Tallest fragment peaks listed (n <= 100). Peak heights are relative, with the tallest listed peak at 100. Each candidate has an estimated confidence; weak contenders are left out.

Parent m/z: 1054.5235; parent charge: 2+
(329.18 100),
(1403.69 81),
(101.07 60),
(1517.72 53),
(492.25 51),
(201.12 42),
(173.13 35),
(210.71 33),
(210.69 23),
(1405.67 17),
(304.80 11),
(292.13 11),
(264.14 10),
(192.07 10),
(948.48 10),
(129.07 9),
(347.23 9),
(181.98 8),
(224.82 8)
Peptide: SLQYVNPEQTLTEEEVTK
ID confidence: fairly confident
Also possible: nothing close
Modifications: none
Calculated mass: 2107.0321 Da
Intensity explained: 80%
Backbone bonds with an ion: 7 of 17
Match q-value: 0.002
Protein match: Phenylalanine--tRNA ligase beta subunit (pheT, P17922)
Location: 768-785
Neutral mass: 2107.032 Da
Specificity: one end was not made by the enzyme
Order not shown by the fragments: S1-L2, P7-T10, L11-E15, V16-K18
Annotated peaks: 101.07 is immonium Q, 173.13 is a2, 201.12 is b2, 264.14 is QY-CO internal, 292.13 is QY internal, 329.18 is b3, 347.23 is y3, 492.25 is b4, 948.48 is y8, 1403.69 is y12, 1517.72 is y13

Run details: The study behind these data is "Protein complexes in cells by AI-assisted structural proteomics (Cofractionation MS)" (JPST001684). Biological source: Bacillus subtilis subsp. subtilis str. 168. Sample conditions: strain: 168. For digestion, trypsin was used. Measurements were performed with Q Exactive as the instrument.